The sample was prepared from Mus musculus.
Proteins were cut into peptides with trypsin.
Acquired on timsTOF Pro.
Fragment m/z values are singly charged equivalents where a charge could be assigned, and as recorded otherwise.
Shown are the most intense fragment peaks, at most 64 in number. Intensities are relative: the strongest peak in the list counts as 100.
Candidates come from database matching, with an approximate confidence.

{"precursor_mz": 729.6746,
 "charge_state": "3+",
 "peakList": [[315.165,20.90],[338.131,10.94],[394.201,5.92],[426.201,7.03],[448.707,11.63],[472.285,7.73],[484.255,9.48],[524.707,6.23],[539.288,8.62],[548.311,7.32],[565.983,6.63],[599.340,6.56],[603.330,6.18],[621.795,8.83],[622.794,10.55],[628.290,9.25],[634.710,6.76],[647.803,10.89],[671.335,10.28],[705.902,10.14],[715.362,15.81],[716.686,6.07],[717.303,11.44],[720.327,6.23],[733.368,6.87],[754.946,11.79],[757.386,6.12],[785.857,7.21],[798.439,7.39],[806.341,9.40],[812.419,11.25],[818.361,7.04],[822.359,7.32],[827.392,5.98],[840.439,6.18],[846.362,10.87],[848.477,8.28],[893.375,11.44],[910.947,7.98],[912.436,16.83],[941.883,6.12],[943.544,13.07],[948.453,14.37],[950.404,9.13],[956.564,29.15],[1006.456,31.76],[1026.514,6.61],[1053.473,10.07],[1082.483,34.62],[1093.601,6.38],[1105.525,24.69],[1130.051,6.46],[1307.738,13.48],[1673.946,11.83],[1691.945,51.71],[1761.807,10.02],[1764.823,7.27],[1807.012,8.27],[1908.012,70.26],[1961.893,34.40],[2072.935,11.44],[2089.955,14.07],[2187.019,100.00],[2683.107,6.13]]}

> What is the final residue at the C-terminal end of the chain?
R (arginine).

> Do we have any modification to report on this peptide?
Yes. To be listed: carbamidomethylation on C13.

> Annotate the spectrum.
- b(3)-NH3, 338.131
- b(4), 426.201
- y(10)²⁺, 621.795
- y(11)²⁺, 671.335
- a(8), 818.361
- b(8), 846.362
- y(7), 893.375
- b(17)-NH3²⁺, 941.883
- b(17)²⁺, 950.404
- y(8), 1006.456
- b(10), 1082.483
- y(9), 1105.525
- y(15), 1761.807
- y(17), 1961.893
- y(18)-NH3, 2072.935
- y(18), 2089.955

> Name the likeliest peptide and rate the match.
PQEAGEYAVHVLC[Carbamidomethyl]NSEDIR (prob. 99%)